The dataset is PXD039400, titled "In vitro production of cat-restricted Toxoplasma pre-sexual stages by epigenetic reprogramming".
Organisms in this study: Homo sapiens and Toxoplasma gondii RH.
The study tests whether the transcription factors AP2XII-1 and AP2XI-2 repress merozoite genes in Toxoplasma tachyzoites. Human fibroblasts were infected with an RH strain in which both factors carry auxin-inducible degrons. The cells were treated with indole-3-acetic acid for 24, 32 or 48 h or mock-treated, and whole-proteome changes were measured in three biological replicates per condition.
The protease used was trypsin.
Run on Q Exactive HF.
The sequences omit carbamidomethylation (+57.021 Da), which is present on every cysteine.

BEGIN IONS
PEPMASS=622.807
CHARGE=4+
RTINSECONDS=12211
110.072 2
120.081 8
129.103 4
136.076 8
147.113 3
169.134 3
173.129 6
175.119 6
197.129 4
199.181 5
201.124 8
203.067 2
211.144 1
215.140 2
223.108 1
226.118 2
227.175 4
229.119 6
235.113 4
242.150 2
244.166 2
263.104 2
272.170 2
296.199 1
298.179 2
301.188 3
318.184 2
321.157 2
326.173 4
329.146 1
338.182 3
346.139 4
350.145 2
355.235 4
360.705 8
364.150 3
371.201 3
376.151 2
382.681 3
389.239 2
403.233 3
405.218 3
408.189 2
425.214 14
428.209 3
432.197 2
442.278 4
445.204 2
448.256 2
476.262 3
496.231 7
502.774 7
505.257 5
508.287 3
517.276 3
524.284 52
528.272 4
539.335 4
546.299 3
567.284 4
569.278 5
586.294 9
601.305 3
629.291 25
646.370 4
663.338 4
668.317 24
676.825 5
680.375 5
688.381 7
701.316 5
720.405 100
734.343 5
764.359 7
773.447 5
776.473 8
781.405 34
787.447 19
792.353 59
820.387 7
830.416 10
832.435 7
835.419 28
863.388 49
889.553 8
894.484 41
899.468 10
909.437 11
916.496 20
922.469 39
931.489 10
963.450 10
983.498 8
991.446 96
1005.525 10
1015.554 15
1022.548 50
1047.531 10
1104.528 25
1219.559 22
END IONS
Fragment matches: 175.119 -> y1 +R, 338.182 -> y2 +Y, 425.214 -> y3 +S, 524.284 -> y4 +V, 720.405 -> y6 +PV, 360.705 -> y6^2+, 922.469 -> y8 +SD, 229.119 -> b2 +DL, 629.291 -> b5 +RDE, 792.353 -> b6 +Y, 863.388 -> b7 +A, 432.197 -> b7^2+, 991.446 -> b8 +Q, 496.231 -> b8^2+, 1104.528 -> b9 +I, 1219.559 -> b10 +D, 734.343 -> b12^2+ +FT, 321.157 -> y2-17, 408.189 -> y3-17, 201.124 -> a2, 764.359 -> a6, 963.450 -> a8, 169.134 -> PV-28 internal, 197.129 -> PV internal, 203.067 -> SD internal, 242.150 -> QI internal, 263.104 -> DF internal, 296.199 -> PVV internal, 346.139 -> EYA-18 internal, 364.150 -> EYA internal, 120.081 -> F immonium, 136.076 -> Y immonium
Possible identities: {"DLRDEYAQIDFTVSDPVVSYR": "99%"}
Theoretical neutral mass: 2487.1918 Da; Matched intensity: 54%; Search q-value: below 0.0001; Protein match: Elongation factor 2, putative (BN1205_043820, B6KID3); Measured neutral mass: 2487.199 Da